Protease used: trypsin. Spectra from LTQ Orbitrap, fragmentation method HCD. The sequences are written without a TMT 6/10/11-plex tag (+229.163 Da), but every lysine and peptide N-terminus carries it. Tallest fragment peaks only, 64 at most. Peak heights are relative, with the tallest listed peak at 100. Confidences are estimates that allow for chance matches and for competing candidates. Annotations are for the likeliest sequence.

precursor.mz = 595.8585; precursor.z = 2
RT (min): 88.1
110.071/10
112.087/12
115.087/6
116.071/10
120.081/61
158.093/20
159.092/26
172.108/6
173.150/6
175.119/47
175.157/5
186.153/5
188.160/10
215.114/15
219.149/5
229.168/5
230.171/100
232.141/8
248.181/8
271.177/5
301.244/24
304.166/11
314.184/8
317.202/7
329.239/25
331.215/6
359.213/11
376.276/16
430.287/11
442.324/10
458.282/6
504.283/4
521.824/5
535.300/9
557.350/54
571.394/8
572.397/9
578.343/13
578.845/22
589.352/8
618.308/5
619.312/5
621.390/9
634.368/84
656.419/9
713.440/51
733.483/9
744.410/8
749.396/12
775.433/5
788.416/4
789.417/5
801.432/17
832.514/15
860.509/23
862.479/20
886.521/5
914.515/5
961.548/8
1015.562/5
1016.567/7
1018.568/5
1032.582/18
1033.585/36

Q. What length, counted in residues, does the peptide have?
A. Length: 9 residues.

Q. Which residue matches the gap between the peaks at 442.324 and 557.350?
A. The distance between the peaks is 115.026, which fits the residue mass of aspartate (D), 115.027.

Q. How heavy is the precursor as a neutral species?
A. Evaluating 2 × (m/z − 1.00728) gives 1189.702 Da.

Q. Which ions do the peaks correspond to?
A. 175.119: y1 +R, 232.141: y2 +G, 535.300: y5 +GFV, 634.368: y6 +V, 749.396: y7 +D, 862.479: y8 +L, 329.239: b1 +V, 442.324: b2 +L, 557.350: b3 +D, 656.419: b4 +V, 713.440: b5 +G, 860.509: b6 +F, 158.093: y1-NH3, 215.114: y2-NH3, 314.184: y3-NH3, 301.244: a1, 832.514: a6, 304.166: internal VGF, 112.087: imm(R-NH3), 120.081: imm(F), 230.171: whole tag

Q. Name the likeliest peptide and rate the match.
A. VLDVGFVGR (high)

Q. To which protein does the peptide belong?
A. Mitochondrial import inner membrane translocase subunit Tim29 (TIMM29, Q9BSF4), residues 163 to 171.

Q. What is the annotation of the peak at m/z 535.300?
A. Peak m/z 535.300 -> y5: the last 5 residues (GFVGR), charge 1+.

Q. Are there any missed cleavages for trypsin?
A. None.

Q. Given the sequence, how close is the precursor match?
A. We calculate m/z 595.8584, so the error is +0.2 ppm.